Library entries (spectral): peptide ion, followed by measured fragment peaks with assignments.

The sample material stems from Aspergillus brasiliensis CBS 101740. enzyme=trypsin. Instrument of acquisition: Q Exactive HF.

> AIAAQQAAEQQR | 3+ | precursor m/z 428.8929
91.058 24
98.984 373
101.071 71 [imm Q]
102.055 20 [imm E]
107.733 25
110.071 44
115.087 22
119.890 26
120.081 45
129.102 122
136.076 76
143.081 37
149.044 52
157.133 230 [a2]
158.093 27 [y1-NH3]
167.055 172
175.119 87 [y1]
185.128 73 [b2]
185.164 43
200.104 21
208.953 258
235.083 40
252.108 30
256.165 30 [b3]
258.186 32
271.139 43 [internal AAQ]
274.187 35
292.165 20
318.922 45
327.204 24 [b4]
341.018 85
342.996 38
359.028 999
365.192 32
403.231 36
431.234 74 [y3]
445.248 34
458.297 32
471.229 21 [y8-NH3(2+)]
560.277 92 [y4]
566.295 63 [b6-NH3]
627.381 24
631.312 127 [y5]
702.351 42 [y6]
813.374 34
822.861 23
830.405 29 [y7]
1135.602 20
Probability: 0.99